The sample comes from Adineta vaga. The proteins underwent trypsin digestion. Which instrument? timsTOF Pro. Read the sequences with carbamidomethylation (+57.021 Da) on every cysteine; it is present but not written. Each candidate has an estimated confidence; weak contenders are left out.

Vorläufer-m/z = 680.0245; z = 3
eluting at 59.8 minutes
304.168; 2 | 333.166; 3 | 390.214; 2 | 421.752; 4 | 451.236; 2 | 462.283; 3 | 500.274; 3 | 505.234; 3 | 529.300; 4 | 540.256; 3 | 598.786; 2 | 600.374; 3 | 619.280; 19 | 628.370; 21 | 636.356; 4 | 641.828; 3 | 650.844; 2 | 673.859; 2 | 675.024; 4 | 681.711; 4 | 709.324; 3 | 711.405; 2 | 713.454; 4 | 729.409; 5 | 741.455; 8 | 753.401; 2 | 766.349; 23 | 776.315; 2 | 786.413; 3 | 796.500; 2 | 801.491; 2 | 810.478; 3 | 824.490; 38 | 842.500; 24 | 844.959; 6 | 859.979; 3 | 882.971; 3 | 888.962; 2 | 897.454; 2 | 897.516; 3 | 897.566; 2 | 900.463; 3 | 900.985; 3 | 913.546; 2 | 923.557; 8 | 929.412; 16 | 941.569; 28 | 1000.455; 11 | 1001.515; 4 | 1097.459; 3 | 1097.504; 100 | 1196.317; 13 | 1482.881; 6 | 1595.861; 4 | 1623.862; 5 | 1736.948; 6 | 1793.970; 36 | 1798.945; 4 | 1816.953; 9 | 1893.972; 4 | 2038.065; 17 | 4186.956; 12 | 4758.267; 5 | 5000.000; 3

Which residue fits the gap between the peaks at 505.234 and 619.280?
Taking the difference yields 114.046, in agreement with asparagine (N), residue mass 114.043.

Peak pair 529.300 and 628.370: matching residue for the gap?
They sit 99.070 apart, and that matches valine (V) (residue mass 99.068).

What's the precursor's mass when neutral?
Multiplying (m/z − 1.00728) by 3 gives a neutral mass of 2037.052 Da.

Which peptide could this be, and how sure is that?
KISEAVITVPAYFNDSQR (99%)

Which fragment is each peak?
1097.504 y9 | 824.490 b8-H2O | 941.569 b9 | 842.500 b8 | 766.349 y6 | 628.370 b6 | 619.280 y5 | 2038.065 p | 929.412 y7 | 1000.455 y8 | 923.557 b9-H2O | 741.455 b7 | 529.300 b5 | 421.752 b8++ | 713.454 a7 | 505.234 y4 | 540.256 y9-H2O++ | 600.374 a6 | 462.283 b9-H2O++ | 598.786 y10++ | 390.214 y3

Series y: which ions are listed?
y3, y4, y5, y6, y7, y8, y9 and y10.